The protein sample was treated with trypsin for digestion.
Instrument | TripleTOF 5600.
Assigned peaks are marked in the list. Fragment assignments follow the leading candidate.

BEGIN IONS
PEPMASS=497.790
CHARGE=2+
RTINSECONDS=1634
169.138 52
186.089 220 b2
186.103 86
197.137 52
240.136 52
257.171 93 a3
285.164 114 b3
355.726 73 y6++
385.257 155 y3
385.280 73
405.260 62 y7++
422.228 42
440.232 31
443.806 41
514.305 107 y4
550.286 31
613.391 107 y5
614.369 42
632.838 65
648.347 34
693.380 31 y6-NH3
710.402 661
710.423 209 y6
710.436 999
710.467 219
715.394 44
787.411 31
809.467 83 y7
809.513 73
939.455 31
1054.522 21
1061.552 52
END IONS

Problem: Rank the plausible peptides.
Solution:
1. ANVPVEPLR - 0.99

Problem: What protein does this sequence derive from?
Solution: Lipase (LIP_6, A0A3L6D913, Zea mays), residues 453 to 461; number of other genes with the same peptide: 1.

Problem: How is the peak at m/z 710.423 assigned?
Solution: m/z 710.423 is due to y6, that is, the last 6 residues (PVEPLR), charge 1+.

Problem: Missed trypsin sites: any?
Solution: No, none.

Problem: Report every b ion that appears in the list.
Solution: b2 and b3.